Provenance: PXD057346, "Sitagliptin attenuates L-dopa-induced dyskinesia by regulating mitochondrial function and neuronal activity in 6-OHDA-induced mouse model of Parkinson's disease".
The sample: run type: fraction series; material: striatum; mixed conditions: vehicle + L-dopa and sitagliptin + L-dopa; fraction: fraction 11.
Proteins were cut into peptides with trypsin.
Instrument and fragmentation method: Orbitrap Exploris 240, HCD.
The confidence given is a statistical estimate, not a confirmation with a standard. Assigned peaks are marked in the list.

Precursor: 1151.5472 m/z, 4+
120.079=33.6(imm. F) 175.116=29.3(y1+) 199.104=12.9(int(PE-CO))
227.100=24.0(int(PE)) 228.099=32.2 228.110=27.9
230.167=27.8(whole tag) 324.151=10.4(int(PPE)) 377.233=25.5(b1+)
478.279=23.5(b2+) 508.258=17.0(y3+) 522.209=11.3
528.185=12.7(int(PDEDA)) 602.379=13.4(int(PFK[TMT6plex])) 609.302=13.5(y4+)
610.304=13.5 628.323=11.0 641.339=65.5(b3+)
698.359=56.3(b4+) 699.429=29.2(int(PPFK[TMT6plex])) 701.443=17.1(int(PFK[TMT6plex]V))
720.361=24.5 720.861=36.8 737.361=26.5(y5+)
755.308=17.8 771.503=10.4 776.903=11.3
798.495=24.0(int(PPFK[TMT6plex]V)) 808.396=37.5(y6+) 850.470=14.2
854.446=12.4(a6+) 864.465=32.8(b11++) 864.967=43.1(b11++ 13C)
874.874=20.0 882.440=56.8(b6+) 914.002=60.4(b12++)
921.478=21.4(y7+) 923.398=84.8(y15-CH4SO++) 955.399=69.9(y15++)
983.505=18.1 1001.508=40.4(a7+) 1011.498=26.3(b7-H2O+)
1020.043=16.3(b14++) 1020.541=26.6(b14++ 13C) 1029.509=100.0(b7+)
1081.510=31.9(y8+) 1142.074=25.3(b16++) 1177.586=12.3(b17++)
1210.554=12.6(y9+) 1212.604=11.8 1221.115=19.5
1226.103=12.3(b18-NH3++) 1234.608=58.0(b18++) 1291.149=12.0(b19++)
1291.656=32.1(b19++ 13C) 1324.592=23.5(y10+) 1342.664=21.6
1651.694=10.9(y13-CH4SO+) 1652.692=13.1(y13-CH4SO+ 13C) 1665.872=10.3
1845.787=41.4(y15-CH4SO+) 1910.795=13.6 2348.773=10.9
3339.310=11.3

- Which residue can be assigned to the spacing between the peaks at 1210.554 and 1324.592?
  The gap equals 114.038 and corresponds to asparagine (N), which has a residue mass of 114.043.

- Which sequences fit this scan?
  [TMT6plex]-FTYGPSFPPFK[TMT6plex]VPDEDANLIPPEM[Oxidation]DNEC[Carbamidomethyl]IAQTWFR [very high, 99%]

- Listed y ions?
  y1, y3, y4, y5, y6, y7, y8, y9, y10 and y15.

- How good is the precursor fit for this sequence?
  Calculated m/z 1151.5643 implies an error of -14.9 ppm.

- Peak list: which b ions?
  b1, b2, b3, b4, b6, b7, b11, b12, b14, b16, b17, b18 and b19.

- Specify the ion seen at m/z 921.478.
  The m/z 921.478 peak is y7+, meaning the last 7 residues (IAQTWFR), charge 1+.